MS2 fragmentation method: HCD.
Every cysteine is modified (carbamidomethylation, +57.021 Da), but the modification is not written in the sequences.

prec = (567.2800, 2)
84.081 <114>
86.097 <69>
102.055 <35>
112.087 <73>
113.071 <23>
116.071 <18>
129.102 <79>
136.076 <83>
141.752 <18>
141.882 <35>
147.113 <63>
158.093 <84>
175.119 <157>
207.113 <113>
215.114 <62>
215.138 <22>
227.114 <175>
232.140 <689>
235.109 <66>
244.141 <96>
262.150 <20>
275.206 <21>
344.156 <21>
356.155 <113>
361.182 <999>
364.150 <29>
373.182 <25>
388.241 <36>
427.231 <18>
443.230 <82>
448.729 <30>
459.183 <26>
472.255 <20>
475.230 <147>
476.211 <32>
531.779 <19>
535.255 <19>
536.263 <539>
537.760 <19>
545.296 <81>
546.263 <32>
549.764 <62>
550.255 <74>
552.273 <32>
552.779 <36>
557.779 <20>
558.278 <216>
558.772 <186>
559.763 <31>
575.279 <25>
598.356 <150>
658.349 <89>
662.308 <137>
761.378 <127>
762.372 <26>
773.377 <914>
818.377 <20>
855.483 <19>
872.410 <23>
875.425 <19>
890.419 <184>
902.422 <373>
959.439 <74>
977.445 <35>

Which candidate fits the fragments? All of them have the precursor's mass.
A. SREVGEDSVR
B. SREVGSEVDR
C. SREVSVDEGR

C
Match counts for b and y ions: 8 for A, 8 for B and 15 for C.

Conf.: near certain, 99%
Peak identities:
102.06 → imm. E
112.09 → imm. R-NH3
158.09 → y1-NH3
175.12 → y1
215.11 → y2-NH3
227.11 → b2-NH3
232.14 → y2
244.14 → b2
344.16 → y3-NH3
356.16 → b3-NH3
361.18 → y3
373.18 → b3
459.18 → y4-NH3
472.26 → b4
476.21 → y4
558.28 → parent-H2O 2+
558.77 → parent-NH3 2+
575.28 → y5
658.35 → b6
662.31 → y6
761.38 → y7
773.38 → b7
872.41 → y8-H2O
890.42 → y8
902.42 → b8
959.44 → b9